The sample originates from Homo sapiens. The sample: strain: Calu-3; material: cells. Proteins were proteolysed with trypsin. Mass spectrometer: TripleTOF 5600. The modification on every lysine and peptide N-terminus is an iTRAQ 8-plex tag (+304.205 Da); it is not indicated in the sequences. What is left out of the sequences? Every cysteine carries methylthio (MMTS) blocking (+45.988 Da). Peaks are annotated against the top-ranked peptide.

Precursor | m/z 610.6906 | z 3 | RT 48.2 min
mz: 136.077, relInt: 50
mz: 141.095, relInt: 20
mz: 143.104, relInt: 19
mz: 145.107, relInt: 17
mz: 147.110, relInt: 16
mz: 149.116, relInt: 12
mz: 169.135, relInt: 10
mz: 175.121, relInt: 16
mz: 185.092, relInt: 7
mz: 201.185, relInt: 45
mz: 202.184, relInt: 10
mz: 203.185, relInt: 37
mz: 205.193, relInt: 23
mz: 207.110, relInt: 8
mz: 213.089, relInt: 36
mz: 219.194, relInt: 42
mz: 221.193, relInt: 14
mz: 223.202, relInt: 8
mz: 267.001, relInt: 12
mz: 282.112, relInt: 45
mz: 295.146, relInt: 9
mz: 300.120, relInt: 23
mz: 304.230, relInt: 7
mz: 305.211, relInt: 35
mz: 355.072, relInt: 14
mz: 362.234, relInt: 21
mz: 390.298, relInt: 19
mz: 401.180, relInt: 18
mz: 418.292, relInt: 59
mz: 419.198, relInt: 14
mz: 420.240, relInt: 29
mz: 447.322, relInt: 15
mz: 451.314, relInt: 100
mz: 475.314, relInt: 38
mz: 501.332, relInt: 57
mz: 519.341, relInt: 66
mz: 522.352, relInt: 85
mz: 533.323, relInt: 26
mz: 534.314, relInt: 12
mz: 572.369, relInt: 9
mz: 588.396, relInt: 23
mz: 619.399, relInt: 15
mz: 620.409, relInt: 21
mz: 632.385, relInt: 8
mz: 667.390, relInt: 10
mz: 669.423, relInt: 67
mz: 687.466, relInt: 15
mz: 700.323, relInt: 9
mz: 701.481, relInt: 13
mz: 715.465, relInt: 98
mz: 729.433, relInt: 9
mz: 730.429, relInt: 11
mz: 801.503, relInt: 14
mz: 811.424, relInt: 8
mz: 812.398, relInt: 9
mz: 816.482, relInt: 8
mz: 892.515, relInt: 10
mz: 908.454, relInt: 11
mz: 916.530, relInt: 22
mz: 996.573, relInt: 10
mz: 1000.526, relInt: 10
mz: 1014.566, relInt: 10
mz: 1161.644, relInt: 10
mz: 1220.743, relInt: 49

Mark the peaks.
451.314  y1 +K
522.352  y2 +A
669.423  y3 +F
816.482  y4 +F
418.292  b1 +L
519.341  b2 +T
715.465  b4 +PV
1014.566  b7 +PDS
1161.644  b8 +F
1000.526  y6-H2O
501.332  b2-H2O
996.573  b7-H2O
390.298  a1
588.396  a3
687.466  a4
300.120  internal PDS
305.211  tag ion

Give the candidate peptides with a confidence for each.
LTPVPDSFFAK
Certainty: 99%